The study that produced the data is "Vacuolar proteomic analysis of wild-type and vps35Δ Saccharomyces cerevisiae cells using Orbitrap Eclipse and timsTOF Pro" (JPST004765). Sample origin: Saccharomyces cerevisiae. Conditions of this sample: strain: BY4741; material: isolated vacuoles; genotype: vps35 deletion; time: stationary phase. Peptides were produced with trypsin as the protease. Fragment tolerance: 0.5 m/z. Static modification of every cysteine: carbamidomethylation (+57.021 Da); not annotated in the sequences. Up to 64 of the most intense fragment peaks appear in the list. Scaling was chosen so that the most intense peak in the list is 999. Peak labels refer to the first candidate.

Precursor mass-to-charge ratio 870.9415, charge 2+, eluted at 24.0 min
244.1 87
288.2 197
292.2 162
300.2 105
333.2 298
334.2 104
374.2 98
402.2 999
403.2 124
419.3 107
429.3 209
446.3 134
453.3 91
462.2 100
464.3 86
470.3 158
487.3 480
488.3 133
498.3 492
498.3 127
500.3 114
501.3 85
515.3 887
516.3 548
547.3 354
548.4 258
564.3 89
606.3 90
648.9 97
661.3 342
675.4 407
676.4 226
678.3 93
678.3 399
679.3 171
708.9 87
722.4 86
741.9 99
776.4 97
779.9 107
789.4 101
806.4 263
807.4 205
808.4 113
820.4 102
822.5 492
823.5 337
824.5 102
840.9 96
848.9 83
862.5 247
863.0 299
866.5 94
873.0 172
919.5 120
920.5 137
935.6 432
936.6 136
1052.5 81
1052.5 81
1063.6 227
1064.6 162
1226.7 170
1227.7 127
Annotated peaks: 402.2 -> b4 | 515.3 -> b5 | 498.3 -> b5-NH3 | 822.5 -> y7 | 487.3 -> a5 | 935.6 -> y8 | 675.4 -> y6 | 678.3 -> b6 | 547.3 -> y5 | 661.3 -> b6-NH3 | 823.5 -> y7+i | 333.2 -> y3 | 806.4 -> b7 | 1063.6 -> y9 | 676.4 -> y6+i | 429.3 -> y4-NH3 | 288.2 -> b3 | 679.3 -> b6+i | 1226.7 -> y10 | 1064.6 -> y9+i | 936.6 -> y8+i | 446.3 -> y4 | 1227.7 -> y10+i | 403.2 -> b4+i | 919.5 -> b8 | 820.4 -> y14²⁺ | 789.4 -> b7-NH3 | 374.2 -> a4
Top candidate: TGENIYQIFQTLGEK
Confidence in the match: 99%
Backbone bonds with an ion: 11 of 14 | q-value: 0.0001 | Protein: GTP-binding protein YPT53 (YPT53, P36019) | Position in protein: 164-178 | Taxon: Saccharomyces cerevisiae | Neutral mass: 1739.868 Da